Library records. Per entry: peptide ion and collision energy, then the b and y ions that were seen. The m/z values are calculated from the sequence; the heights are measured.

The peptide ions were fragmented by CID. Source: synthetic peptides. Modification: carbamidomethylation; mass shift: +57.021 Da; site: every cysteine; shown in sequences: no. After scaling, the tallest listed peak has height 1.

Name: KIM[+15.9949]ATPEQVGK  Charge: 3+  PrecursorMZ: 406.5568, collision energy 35
147.113 [0.05] [y1]
204.134 [0.06] [y2]
216.134 [0.01] [y4++]
242.186 [0.01] [b2]
281.157 [0.98] [b5++]
303.203 [0.09] [y3]
329.182 [1.00] [y6++]
379.706 [0.19] [y7++]
389.222 [0.29] [b3]
415.224 [0.02] [y8++]
431.261 [0.16] [y4]
458.234 [0.06] [b8++]
460.259 [0.10] [b4]
488.742 [0.07] [y9++]
507.768 [0.08] [b9++]
536.279 [0.08] [b10++]
545.284 [0.06] [y10++]
560.304 [0.14] [y5]
561.307 [0.37] [b5]
657.357 [0.74] [y6]
658.359 [0.24] [b6]

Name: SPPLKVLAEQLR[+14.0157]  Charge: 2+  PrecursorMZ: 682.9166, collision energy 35
282.145 [0.09] [b3]
302.219 [0.05] [y2]
311.700 [0.02] [b6++]
395.229 [0.26] [b4]
403.760 [0.02] [b8++]
430.277 [0.14] [y3]
485.806 [0.13] [y8++]
523.324 [0.16] [b5]
532.311 [0.05] [b10++]
542.348 [0.03] [y9++]
559.320 [0.32] [y4]
588.853 [0.04] [b11++]
590.874 [0.96] [y10++]
622.392 [0.37] [b6]
630.357 [0.59] [y5]
639.401 [0.52] [y11++]
735.476 [0.23] [b7]
743.441 [0.79] [y6]
806.513 [0.17] [b8]
842.509 [1.00] [y7]
935.556 [0.11] [b9]
970.604 [0.42] [y8]
1063.615 [0.06] [b10]
1083.688 [0.49] [y9]
1176.699 [0.13] [b11]
1180.741 [0.52] [y10]

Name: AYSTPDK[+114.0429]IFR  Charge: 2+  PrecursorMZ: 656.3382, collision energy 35
235.108 [0.14] [b2]
322.187 [0.15] [y2]
423.187 [0.03] [b4]
435.271 [0.07] [y3]
445.248 [0.55] [y6++]
495.748 [0.27] [b8++]
539.288 [0.49] [y8++]
620.820 [0.11] [y9++]
635.267 [0.03] [b6]
677.409 [0.08] [y4]
792.436 [0.05] [y5]
877.405 [0.02] [b7]
889.489 [1.00] [y6]
990.537 [0.27] [y7]
1077.569 [0.22] [y8]
1137.557 [0.04] [b9]

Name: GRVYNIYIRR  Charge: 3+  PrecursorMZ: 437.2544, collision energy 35
157.103 [0.03] [b3++]
175.119 [0.49] [y1]
214.130 [0.09] [b2]
222.656 [0.04] [y3++]
295.656 [0.13] [b5++]
304.187 [0.19] [y4++]
313.198 [0.06] [b3]
331.220 [0.09] [y2]
352.198 [0.07] [b6++]
360.729 [0.11] [y5++]
417.751 [0.35] [y6++]
444.304 [0.15] [y3]
476.262 [0.09] [b4]
490.272 [0.02] [b8++]
499.283 [0.32] [y7++]
548.817 [0.67] [y8++]
568.322 [0.40] [b9++]
590.305 [1.00] [b5]
607.367 [0.20] [y4]
626.867 [0.01] [y9++]
703.389 [0.37] [b6]
720.452 [0.01] [y5]
866.452 [0.07] [b7]
979.536 [0.03] [b8]
997.558 [0.02] [y7]

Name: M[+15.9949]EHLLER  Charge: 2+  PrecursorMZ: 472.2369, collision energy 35
175.119 [0.17] [y1]
277.085 [0.09] [b2]
304.162 [0.14] [y2]
334.198 [1.00] [y5++]
385.181 [0.03] [b6++]
398.719 [0.09] [y6++]
414.144 [0.14] [b3]
417.246 [0.63] [y3]
527.228 [0.12] [b4]
530.330 [0.42] [y4]
640.312 [0.08] [b5]
667.389 [0.62] [y5]
769.355 [0.14] [b6]
796.431 [0.03] [y6]

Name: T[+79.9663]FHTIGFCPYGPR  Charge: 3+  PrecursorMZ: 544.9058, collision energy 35
175.119 [0.01] [y1]
233.578 [0.02] [b3++]
272.172 [0.01] [y2]
284.102 [0.01] [b4++]
295.158 [0.35] [y5++]
329.193 [0.08] [y3]
375.174 [0.13] [y6++]
442.689 [0.05] [b7++]
448.708 [0.04] [y7++]
466.149 [0.02] [b3]
477.219 [0.09] [y8++]
492.257 [0.07] [y4]
522.704 [0.43] [b8++]
533.761 [0.03] [y9++]
571.230 [0.01] [b9++]
584.284 [0.01] [y10++]
589.309 [1.00] [y5]
652.814 [0.05] [y11++]
680.280 [0.06] [b5]
681.273 [0.03] [b11++]
737.302 [0.02] [b6]
749.340 [0.05] [y6]
884.370 [0.07] [b7]
1044.401 [0.07] [b8]

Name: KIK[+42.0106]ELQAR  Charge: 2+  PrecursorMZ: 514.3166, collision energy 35
175.119 [0.04] [y1]
242.186 [0.05] [b2]
246.156 [0.05] [y2]
374.215 [0.10] [y3]
393.727 [0.07] [y6++]
412.292 [0.06] [b3]
450.269 [0.21] [y7++]
487.299 [0.26] [y4]
541.334 [0.05] [b4]
616.341 [0.46] [y5]
654.419 [0.04] [b5]
782.477 [0.04] [b6]
786.447 [1.00] [y6]
853.514 [0.05] [b7]
899.531 [0.54] [y7]

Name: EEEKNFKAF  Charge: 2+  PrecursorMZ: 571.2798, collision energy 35
166.086 [0.14] [y1]
237.123 [0.62] [y2]
259.092 [0.07] [b2]
365.218 [0.19] [y3]
377.716 [0.19] [y6++]
388.135 [0.05] [b3]
442.237 [0.40] [y7++]
453.222 [0.10] [b7++]
488.740 [1.00] [b8++]
506.759 [0.14] [y8++]
512.287 [0.19] [y4]
516.230 [0.02] [b4]
626.330 [0.33] [y5]
630.273 [0.10] [b5]
754.425 [0.26] [y6]
777.341 [0.24] [b6]
883.467 [0.31] [y7]
905.436 [0.48] [b7]
976.473 [0.05] [b8]

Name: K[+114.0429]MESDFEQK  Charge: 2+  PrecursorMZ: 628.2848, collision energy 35
275.171 [0.13] [y2]
374.186 [0.33] [b2]
404.214 [0.05] [y3]
503.228 [0.29] [b3]
551.282 [0.38] [y4]
555.232 [0.01] [b8++]
590.260 [0.07] [b4]
666.309 [0.10] [y5]
705.287 [0.23] [b5]
753.341 [0.46] [y6]
852.356 [0.09] [b6]
882.384 [1.00] [y7]
981.398 [0.27] [b7]
1013.424 [0.16] [y8]
1109.457 [0.15] [b8]

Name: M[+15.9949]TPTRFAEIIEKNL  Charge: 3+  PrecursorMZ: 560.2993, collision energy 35
246.145 [0.04] [y2]
249.090 [0.04] [b2]
308.687 [0.02] [y5++]
365.229 [0.05] [y6++]
374.240 [0.05] [y3]
375.684 [0.06] [b6++]
411.202 [0.04] [b7++]
429.750 [0.09] [y7++]
447.191 [0.10] [b4]
465.269 [0.02] [y8++]
475.724 [0.09] [b8++]
503.282 [0.38] [y4]
532.266 [1.00] [b9++]
538.803 [0.18] [y9++]
588.808 [0.12] [b10++]
603.292 [0.02] [b5]
616.366 [0.29] [y5]
653.329 [0.06] [b11++]
667.377 [0.02] [y11++]
715.904 [0.30] [y12++]
717.376 [0.29] [b12++]
729.451 [0.91] [y6]
766.428 [0.09] [y13++]
774.398 [0.44] [b13++]
821.397 [0.01] [b7]
858.493 [0.05] [y7]
950.440 [0.05] [b8]
1063.524 [0.02] [b9]

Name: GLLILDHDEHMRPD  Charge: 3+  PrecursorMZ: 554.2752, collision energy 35
171.113 [0.04] [b2]
231.098 [0.03] [y2]
284.197 [0.18] [b3]
328.153 [0.05] [y5++]
387.199 [0.05] [y3]
392.674 [0.14] [y6++]
397.281 [0.06] [b4]
439.243 [0.02] [b8++]
450.187 [0.04] [y7++]
503.764 [0.06] [b9++]
510.365 [0.15] [b5]
518.239 [0.35] [y4]
572.293 [0.03] [b10++]
576.230 [0.20] [y9++]
625.392 [0.04] [b6]
632.772 [0.67] [y10++]
637.814 [0.02] [b11++]
655.298 [0.07] [y5]
689.314 [0.67] [y11++]
715.864 [0.07] [b12++]
745.856 [1.00] [y12++]
762.451 [0.04] [b7]
784.341 [0.02] [y6]
802.398 [0.03] [y13++]
877.478 [0.10] [b8]
899.368 [0.02] [y7]